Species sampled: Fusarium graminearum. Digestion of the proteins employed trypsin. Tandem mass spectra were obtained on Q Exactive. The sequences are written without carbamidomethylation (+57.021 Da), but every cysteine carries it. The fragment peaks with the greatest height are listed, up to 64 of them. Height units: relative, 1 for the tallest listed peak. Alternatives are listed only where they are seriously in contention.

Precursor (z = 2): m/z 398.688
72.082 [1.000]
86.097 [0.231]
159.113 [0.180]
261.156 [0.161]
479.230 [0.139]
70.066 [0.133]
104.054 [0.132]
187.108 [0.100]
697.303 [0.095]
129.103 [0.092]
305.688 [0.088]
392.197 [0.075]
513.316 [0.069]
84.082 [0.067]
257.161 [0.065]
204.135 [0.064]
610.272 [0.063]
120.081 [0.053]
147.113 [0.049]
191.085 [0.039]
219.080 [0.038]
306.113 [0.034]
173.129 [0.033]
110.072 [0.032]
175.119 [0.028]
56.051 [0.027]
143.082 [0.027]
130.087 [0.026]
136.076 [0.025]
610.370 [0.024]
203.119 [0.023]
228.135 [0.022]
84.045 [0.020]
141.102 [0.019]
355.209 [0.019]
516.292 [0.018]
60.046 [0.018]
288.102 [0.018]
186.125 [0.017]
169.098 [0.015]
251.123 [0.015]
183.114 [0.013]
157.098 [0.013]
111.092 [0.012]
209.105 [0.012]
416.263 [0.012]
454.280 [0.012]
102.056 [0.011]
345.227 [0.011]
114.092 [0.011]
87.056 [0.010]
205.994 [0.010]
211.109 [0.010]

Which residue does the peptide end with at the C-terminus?
Lysine (K)

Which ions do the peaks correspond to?
147.113 -> y_1; 204.135 -> y_2; 261.156 -> y_3; 392.197 -> y_4; 479.230 -> y_5; 610.272 -> y_6; 697.303 -> y_7; 187.108 -> b_2; 129.103 -> y_1-H2O; 130.087 -> y_1-NH3; 186.125 -> y_2-H2O; 169.098 -> b_2-H2O; 159.113 -> a_2; 191.085 -> internal SM-CO; 219.080 -> internal SM; 288.102 -> internal SMS-H2O; 306.113 -> internal SMS; 60.046 -> S immonium; 72.082 -> V immonium; 84.082 -> K-NH3 immonium; 104.054 -> M immonium

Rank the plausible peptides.
VSMSMGGK - near certain
Looks chimeric with: VSPPAVAR (2+), giving 175.119 -> y_1; 345.227 -> y_3; 416.263 -> y_4; 513.316 -> y_5; 610.370 -> y_6